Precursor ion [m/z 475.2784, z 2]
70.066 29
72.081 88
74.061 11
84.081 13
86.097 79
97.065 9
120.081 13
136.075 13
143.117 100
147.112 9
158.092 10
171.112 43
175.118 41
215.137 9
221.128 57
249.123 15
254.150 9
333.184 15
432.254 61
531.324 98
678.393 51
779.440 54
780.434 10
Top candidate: AVTFVVTGR - confident
Share of listed intensity explained: 80% | Backbone bonds with an ion: 6 of 8 | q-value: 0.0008 | Protein match: Methyltransferase domain-containing protein (CHLRE_01g029000v5, A0A2K3E6R5) | Residues: 248-256 | Taxon: Chlamydomonas reinhardtii | Precursor neutral mass: 948.542 Da
Marked peaks: 175.118 [y1] | 333.184 [y3] | 432.254 [y4] | 531.324 [y5] | 678.393 [y6] | 779.440 [y7] | 171.112 [b2] | 158.092 [y1-NH3] | 254.150 [b3-H2O] | 143.117 [a2] | 221.128 [int. TF-CO] | 249.123 [int. TF] | 72.081 [imm V] | 74.061 [imm T] | 120.081 [imm F]

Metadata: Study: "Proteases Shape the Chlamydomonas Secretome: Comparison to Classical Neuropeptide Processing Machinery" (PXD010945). The analysed material came from Chlamydomonas reinhardtii. Sample details: material: soluble secretome of mating gametes; extract: SDS-PAGE gel slice, tryptic digest. Digestion: trypsin. Recorded on Orbitrap Fusion.